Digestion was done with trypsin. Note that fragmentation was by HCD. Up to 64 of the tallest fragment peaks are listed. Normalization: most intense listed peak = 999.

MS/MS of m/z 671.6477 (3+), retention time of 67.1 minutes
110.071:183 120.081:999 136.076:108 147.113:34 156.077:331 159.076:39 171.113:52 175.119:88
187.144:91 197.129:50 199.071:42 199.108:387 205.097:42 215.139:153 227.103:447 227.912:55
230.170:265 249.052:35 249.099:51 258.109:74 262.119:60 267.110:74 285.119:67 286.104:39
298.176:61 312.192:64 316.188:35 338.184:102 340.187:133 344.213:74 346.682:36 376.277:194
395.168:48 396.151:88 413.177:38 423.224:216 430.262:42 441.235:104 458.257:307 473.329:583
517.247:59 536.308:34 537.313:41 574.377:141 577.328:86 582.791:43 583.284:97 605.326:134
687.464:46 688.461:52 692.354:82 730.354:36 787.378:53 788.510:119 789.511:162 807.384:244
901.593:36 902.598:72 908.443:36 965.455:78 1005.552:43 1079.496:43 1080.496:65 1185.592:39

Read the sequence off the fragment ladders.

The 3+ precursor ion, m/z 671.6477, has neutral mass 2011.921 Da.

Start at 19.018 (water plus a proton) and follow the y series from the C-terminus:
y1 156.077: +137.059 = H
y2 285.119: +129.042 = E
y3 413.177: +128.058 = Q
y5 583.284: +170.107 = maybe A + V, or G + L/I; order not shown
y6 730.354: +147.070 = F
y7 787.378: +57.024 = G
Mass difference, last y ion to MH+: 1225.55 = residues not identified by this step

b-ion series, N-terminus onward, starting at 1.007 (a proton):
b1 344.213: +343.206 = N with the terminal +229.16
b2 458.257: +114.044 = N
b3 605.326: +147.069 = F
b4 692.354: +87.028 = S
b5 807.384: +115.030 = D
b7 965.455: +158.071 = maybe A + S, or G + T; order not shown
b8 1079.496: +114.041 = N

From b 1079.496, y 787.378 and the neutral mass: 147.06 = F

What the steps support is (tmt)-NNFSD(158.071 Da)NFGF(170.107 Da)QEH; they leave the rest open.

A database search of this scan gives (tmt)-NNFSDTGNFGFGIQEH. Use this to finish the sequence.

TG accounts for the 158.071 gap (calc. 158.069).
GI accounts for the 170.107 gap (calc. 170.106).
Its calculated mass is 2011.923 Da, and the precursor gives 2011.921.

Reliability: 99%
Peak identities:
| m/z | ion |
|---|---|
| 110.071 | imm H |
| 120.081 | imm F |
| 156.077 | y1 |
| 159.076 | internal-TG |
| 171.113 | internal-GI |
| 205.097 | internal-FG |
| 230.170 | intact tag |
| 258.109 | internal-QE |
| 262.119 | internal-NF |
| 267.110 | y2-H2O |
| 285.119 | y2 |
| 344.213 | b1 |
| 395.168 | y3-H2O |
| 396.151 | y3-NH3 |
| 413.177 | y3 |
| 430.262 | a2 |
| 458.257 | b2 |
| 577.328 | a3 |
| 583.284 | y5 |
| 605.326 | b3 |
| 692.354 | b4 |
| 730.354 | y6 |
| 787.378 | y7 |
| 807.384 | b5 |
| 965.455 | b7 |
| 1079.496 | b8 |